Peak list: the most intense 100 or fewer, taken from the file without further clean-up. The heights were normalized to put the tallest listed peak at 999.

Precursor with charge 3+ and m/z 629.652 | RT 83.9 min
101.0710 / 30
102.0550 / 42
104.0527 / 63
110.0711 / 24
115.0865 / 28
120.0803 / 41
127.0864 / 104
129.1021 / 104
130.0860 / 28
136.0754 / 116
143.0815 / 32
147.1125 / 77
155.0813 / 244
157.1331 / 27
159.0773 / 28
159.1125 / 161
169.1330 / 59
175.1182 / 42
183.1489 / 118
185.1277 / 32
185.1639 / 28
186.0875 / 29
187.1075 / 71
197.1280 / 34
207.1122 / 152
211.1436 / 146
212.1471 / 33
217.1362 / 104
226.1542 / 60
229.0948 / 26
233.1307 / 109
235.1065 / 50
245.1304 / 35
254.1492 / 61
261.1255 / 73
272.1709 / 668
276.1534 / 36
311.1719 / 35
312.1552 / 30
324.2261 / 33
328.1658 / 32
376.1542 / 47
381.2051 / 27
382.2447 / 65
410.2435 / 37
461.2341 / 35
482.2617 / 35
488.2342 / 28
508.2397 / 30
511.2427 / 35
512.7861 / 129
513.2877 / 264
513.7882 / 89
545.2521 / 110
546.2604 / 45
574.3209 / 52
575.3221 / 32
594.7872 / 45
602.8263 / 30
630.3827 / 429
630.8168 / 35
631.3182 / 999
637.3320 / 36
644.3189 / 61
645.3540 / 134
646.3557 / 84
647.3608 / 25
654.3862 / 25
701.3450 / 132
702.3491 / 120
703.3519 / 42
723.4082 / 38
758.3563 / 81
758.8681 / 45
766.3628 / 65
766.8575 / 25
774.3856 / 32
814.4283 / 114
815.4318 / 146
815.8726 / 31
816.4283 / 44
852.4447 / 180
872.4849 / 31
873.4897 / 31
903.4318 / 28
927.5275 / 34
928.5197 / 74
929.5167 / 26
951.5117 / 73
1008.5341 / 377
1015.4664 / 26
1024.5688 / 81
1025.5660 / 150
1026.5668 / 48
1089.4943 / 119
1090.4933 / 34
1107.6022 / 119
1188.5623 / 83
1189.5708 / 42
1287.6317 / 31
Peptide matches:
#1 SVGTAADLDNANIALDQAK (confidence 90%)
PTMs: none
Explained intensity: 11%
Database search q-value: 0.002
Residues whose order the peaks leave open: S1-V2, G3-A11, N12-I13, D16-A18
Assignments:
m/z 147.1125: y1 +K
m/z 461.2341: y4 +DQA
m/z 574.3209: y5 +L
m/z 645.3540: y6 +A
m/z 872.4849: y8 +NI
m/z 187.1075: b2 +SV
m/z 1015.4664: b11
m/z 129.1021: y1-H2O
m/z 130.0860: y1-NH3
m/z 159.1125: a2
m/z 101.0710: immonium Q
m/z 575.3221: y5+i
m/z 646.3557: y6+i
m/z 647.3608: y6+2i
m/z 873.4897: y8+i
Probably mixed in: AYPLLGVGPDEK (2+), giving b2 235.1065, y2 276.1534, y4 488.2342, y5 545.2521, y6 644.3189, y7 701.3450, y8 814.4283, y10 1024.5688

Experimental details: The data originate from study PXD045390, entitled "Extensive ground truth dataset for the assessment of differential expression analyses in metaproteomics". The peptides result from digestion with trypsin. Spectra were acquired by HCD fragmentation; the instrument was Orbitrap Exploris 480.